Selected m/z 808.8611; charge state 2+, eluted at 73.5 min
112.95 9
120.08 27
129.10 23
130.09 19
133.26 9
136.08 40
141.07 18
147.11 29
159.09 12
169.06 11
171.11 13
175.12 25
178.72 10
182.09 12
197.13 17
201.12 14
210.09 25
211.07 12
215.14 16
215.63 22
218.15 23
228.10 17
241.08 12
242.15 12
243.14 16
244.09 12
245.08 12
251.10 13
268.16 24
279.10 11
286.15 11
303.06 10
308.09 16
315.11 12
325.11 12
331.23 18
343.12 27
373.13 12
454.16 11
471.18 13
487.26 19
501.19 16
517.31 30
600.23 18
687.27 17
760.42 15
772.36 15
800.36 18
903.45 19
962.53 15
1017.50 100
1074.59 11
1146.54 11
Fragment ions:
* 129.10 = y1-H2O+
* 130.09 = y1-NH3+
* 147.11 = y1+
* 159.09 = immonium W
* 201.12 = y2-NH3+
* 210.09 = b2-H2O+
* 211.07 = b2-NH3+
* 218.15 = y2+
* 228.10 = b2+
* 244.09 = int DQ
* 315.11 = int PC(+57.02)G
* 325.11 = b3-H2O+
* 331.23 = y3+
* 343.12 = b3+
* 373.13 = int DQE
* 454.16 = b4-NH3+
* 501.19 = int PC(+57.02)GW
* 517.31 = y4+
* 600.23 = b5+
* 687.27 = int PC(+57.02)GWW
* 760.42 = y6+
* 800.36 = int PC(+57.02)GWWL
* 1017.50 = y8+
* 1146.54 = y9+
Interpretation: (+42.01)-ANDQEPC(+57.02)GWWLAK
Confidence: favoured
Next best: none
Measured neutral mass: 1615.708 Da

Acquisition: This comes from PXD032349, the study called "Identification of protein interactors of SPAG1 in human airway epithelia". Sample species: Homo sapiens. Digestion of the proteins employed trypsin. The instrument was Q Exactive HF, and the fragmentation method was HCD.